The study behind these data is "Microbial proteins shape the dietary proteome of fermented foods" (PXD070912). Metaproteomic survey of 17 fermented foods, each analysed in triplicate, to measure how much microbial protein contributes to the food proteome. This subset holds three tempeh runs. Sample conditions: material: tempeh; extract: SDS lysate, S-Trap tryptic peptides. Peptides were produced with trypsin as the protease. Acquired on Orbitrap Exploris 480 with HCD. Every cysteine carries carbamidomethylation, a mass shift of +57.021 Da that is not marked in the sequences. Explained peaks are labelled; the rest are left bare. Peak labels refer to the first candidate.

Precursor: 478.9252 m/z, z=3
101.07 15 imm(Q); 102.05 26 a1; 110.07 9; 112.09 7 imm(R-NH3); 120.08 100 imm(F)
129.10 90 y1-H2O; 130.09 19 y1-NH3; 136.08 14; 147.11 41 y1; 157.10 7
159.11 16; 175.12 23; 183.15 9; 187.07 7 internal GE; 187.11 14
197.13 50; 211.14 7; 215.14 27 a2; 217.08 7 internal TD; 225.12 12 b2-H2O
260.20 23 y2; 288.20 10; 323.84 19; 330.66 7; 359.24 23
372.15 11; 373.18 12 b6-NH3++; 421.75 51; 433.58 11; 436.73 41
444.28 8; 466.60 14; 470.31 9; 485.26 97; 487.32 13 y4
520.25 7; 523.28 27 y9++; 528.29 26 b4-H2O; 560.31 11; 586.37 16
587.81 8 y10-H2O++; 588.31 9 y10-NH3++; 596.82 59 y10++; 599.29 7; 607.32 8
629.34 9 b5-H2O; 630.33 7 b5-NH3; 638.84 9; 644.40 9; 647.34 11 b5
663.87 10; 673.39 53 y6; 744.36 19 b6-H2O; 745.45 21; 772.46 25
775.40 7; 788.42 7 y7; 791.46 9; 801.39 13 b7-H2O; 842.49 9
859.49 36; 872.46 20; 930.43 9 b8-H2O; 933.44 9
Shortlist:
#1 ELFRTDGEQVLK	leaning
#2 EIFRTDGEQVLK	doubtful
I/L variants: identical fragment masses.
Precursor neutral mass: 1433.754 Da